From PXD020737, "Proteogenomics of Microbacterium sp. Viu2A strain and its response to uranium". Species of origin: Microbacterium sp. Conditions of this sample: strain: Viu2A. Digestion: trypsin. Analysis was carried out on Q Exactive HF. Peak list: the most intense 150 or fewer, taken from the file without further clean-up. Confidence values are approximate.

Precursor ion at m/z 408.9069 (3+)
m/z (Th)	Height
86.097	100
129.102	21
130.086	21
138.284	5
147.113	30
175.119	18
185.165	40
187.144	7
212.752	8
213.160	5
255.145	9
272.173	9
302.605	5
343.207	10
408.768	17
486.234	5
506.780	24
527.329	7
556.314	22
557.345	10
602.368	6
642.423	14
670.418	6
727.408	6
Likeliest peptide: LVERAEALAPR - 99%
Calculated mass: 1223.6986 Da
Precursor mass error: +0.2 ppm
Explained intensity: 62%
Bond coverage: 7 of 10
Residues whose order the peaks leave open: E3-R4, A5-E6, A7-L8
Matched peaks:
86.097	immonium L/I
175.119	y1+
185.165	a2+
213.160	b2+
255.145	y2-NH3+
272.173	y2+
343.207	y3+
506.780	y9++
527.329	y5+
556.314	y10++
727.408	y7+